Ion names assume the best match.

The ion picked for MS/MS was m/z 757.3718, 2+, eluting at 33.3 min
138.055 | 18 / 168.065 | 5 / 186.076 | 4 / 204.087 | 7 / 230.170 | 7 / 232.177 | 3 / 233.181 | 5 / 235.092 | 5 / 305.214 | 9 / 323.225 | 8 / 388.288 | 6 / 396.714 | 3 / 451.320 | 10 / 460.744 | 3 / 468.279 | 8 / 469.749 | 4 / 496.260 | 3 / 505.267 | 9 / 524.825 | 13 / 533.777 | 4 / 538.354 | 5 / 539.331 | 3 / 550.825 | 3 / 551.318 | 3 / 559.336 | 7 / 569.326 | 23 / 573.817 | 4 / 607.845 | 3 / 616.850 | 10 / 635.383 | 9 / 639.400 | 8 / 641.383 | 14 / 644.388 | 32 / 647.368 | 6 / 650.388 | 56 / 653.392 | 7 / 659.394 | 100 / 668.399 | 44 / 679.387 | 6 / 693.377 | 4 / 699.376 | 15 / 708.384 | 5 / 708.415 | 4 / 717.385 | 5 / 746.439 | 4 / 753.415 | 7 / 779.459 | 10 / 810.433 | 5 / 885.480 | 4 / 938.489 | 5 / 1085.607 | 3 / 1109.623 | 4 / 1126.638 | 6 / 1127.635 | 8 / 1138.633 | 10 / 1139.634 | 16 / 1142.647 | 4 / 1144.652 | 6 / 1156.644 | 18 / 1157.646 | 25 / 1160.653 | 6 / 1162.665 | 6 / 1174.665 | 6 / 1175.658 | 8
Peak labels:
235.09,y2 +SE
468.28,b1 +[TMTpro]-Y
569.33,b2 +T
753.42,b4 +PS
810.43,b5 +G
938.49,b6 +Q
551.32,b2-H2O
305.21,whole tag
Peptide call: [TMTpro]-YTPSGQAGAAASE
Confidence: favoured, 80%
Close rivals: none found

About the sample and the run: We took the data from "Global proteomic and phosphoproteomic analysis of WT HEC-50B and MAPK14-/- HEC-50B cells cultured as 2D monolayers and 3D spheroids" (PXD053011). The sample was prepared from Homo sapiens. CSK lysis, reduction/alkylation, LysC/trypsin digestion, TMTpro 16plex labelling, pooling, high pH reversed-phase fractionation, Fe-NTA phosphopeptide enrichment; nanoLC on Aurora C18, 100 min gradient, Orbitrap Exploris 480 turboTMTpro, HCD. Protease used: trypsin. The mass spectrometer used was Orbitrap Exploris 480, with HCD as the fragmentation method.